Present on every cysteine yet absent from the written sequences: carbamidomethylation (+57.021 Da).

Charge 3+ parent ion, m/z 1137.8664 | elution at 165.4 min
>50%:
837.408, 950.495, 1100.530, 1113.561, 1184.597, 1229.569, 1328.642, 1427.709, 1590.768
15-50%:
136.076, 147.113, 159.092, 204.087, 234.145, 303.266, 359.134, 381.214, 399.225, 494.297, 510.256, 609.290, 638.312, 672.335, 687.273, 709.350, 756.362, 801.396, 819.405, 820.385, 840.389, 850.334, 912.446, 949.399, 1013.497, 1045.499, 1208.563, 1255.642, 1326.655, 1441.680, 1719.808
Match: SPLTICFPEYTGPNTYEDAAAYIQAQFESK (almost certain)
Modified residues: only the fixed ones
Molecular formula: C154H223N35O51S
Calculated monoisotopic mass: 3410.5653 Da
Mass error: +3.5 ppm
Backbone bonds with an ion: 17 of 29
Neutral mass: 3410.577 Da
Stretches of unproven order: S1-T4, I5-C6, P8-E9, T11-E17, F27-E28
Fragment annotation: imm(Y) = 136.076 | y1 = 147.113 | y2 = 234.145 | b4-H2O = 381.214 | b4 = 399.225 | b5-H2O = 494.297 | y4 = 510.256 | y5 = 638.312 | b6 = 672.335 | y6 = 709.350 | b7-H2O = 801.396 | b7 = 819.405 | y7-NH3 = 820.385 | y7 = 837.408 | y8 = 950.495 | b9 = 1045.499 | y9 = 1113.561 | y10 = 1184.597 | b10 = 1208.563 | y11 = 1255.642 | y12 = 1326.655 | y13 = 1441.680

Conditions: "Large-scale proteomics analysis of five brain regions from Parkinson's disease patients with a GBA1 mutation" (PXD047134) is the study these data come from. Sample: Homo sapiens. The sample: material: brain tissue; clinical group: control. Protein cleavage by trypsin. Fragmentation by HCD; spectra measured on Q Exactive HF.